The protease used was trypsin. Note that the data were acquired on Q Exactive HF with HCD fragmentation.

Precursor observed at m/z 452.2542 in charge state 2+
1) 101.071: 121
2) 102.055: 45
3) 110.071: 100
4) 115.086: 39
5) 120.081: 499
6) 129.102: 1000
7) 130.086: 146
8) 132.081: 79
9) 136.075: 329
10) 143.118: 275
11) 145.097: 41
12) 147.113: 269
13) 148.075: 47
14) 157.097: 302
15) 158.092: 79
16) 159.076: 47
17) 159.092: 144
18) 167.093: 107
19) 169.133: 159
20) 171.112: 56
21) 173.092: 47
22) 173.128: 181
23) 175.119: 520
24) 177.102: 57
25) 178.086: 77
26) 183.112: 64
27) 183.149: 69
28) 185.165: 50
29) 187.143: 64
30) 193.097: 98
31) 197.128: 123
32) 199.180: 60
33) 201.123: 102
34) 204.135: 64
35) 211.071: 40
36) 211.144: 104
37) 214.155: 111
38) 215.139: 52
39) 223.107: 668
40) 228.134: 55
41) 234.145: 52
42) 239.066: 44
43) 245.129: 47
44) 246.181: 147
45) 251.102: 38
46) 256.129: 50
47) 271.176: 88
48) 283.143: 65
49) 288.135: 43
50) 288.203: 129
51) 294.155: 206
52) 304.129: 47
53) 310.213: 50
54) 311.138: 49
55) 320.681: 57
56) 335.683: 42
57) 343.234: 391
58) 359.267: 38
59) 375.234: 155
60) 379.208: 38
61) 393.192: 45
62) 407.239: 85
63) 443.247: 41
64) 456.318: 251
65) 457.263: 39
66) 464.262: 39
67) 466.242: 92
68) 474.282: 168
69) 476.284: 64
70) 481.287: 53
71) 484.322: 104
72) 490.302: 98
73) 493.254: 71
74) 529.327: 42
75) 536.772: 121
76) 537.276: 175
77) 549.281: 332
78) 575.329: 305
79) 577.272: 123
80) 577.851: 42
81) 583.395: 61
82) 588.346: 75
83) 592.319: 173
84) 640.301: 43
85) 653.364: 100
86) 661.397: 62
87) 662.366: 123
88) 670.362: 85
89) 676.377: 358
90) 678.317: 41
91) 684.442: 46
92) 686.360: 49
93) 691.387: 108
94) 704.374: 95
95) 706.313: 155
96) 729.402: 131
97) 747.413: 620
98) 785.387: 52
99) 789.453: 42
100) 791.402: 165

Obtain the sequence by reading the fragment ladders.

Precursor: m/z 452.2542; charge: 2+; neutral mass: 902.494 Da.

y ions read from the C-terminal end; the starting point is water plus a proton (19.018):
y1 175.119: +156.101 = R
y2 288.203: +113.084 = L/I
y3 474.282: +186.079 = W
y4 575.329: +101.047 = T
y5 676.377: +101.048 = T
y6 747.413: +71.036 = A
MH+ - last y ion: 156.09 = a gap consistent with R, or G + V

In the b series, reading runs from the N-terminus and begins at a proton (1.007):
b 157.097: +156.090 = a gap consistent with R, or G + V
b 228.134: +71.037 = A

Together the steps give [156.090 Da]ATTWLR, with each open stretch written as its mass. Leu and Ile weigh the same, so both are written L.

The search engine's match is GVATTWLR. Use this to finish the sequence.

- GV: calculated 156.090, observed 156.090
The peptide's calculated mass is 902.497 Da.

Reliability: 0.99
Peak labels: y1 at 175.12, y2 at 288.20, y3 at 474.28, y4 at 575.33, y5 at 676.38, y6 at 747.41, b2 at 157.10, b3 at 228.13, y1-17 at 158.09, y2-17 at 271.18, a2 at 129.10, p-18(2+) at 443.25, imm W at 159.09